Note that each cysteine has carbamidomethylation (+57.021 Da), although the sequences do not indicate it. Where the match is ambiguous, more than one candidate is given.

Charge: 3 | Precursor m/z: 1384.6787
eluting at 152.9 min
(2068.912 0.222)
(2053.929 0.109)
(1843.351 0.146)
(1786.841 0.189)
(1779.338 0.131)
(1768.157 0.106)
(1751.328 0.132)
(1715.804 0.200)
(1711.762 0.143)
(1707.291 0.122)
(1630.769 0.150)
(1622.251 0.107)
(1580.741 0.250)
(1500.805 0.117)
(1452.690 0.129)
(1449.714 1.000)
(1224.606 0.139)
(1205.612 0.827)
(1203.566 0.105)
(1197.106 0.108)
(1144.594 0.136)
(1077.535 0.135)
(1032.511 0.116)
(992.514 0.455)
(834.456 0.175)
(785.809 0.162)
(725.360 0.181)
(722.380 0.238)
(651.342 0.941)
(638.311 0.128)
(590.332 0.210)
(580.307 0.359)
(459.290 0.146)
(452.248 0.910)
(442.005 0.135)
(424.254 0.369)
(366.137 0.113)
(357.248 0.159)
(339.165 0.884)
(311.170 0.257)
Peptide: [-17.0265]-QNLLQAAGNVGQASGELLSHIGETDTDPQFQDMLMQLAK
Estimated confidence: 0.90
Other possibilities: -
Modified residues: cyclisation to pyroglutamate on the N-terminus | Formula: C177H283N49O62S2 | Precursor error: +4.9 ppm | Species: Sparus aurata | Observed mass: 4151.014 Da
Fragment ions:
(2068.912 0.222) none
(2053.929 0.109) none
(1843.351 0.146) none
(1786.841 0.189) y34^2
(1779.338 0.131) none
(1768.157 0.106) none
(1751.328 0.132) y33^2
(1715.804 0.200) y32^2
(1711.762 0.143) none
(1707.291 0.122) y32-NH3^2
(1630.769 0.150) none
(1622.251 0.107) none
(1580.741 0.250) y29^2
(1500.805 0.117) none
(1452.690 0.129) y26^2
(1449.714 1.000) y12
(1224.606 0.139) y10
(1205.612 0.827) none
(1203.566 0.105) none
(1197.106 0.108) none
(1144.594 0.136) none
(1077.535 0.135) y9
(1032.511 0.116) b11-NH3
(992.514 0.455) b10
(834.456 0.175) y7
(785.809 0.162) none
(725.360 0.181) y12^2
(722.380 0.238) b7
(651.342 0.941) b6
(638.311 0.128) none
(590.332 0.210) y5
(580.307 0.359) b5
(459.290 0.146) y4
(452.248 0.910) b4
(442.005 0.135) none
(424.254 0.369) a4
(366.137 0.113) none
(357.248 0.159) none
(339.165 0.884) b3
(311.170 0.257) a3

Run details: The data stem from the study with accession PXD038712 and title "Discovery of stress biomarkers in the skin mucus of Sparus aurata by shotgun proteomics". organism=Sparus aurata. Experimental condition: material: skin mucus; treatment: hypoxia. Peptides were generated by digestion with trypsin. MS/MS acquired on Q Exactive.